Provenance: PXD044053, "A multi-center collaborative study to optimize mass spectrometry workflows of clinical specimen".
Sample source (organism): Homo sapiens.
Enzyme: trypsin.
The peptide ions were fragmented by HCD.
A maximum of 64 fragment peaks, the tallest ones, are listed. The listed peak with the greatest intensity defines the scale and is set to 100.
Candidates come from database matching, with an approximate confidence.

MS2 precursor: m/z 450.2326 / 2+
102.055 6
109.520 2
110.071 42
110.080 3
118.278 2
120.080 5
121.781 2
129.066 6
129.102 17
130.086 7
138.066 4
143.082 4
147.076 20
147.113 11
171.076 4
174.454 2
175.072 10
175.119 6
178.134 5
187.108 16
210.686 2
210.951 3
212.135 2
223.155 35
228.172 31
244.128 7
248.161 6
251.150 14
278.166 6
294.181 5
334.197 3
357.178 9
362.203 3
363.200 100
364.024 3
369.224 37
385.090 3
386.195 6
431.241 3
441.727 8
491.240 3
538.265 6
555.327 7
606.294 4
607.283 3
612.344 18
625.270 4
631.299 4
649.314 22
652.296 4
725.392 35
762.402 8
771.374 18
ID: HISAENTK
Conf.: high
Modified residues: none
Theoretical neutral mass: 898.4508 Da
Precursor mass error: -0.2 ppm
Bonds covered: 6 of 7
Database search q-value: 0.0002
Precursor neutral mass: 898.451 Da
Residues the ladder does not order: S3-A4
Marked peaks:
147.113  y1
248.161  y2
362.203  y3
491.240  y4
649.314  y6
762.402  y7
251.150  b2
538.265  b5
129.102  y1-H2O
130.086  y1-NH3
631.299  y6-H2O
223.155  a2
102.055  imm. E
110.071  imm. H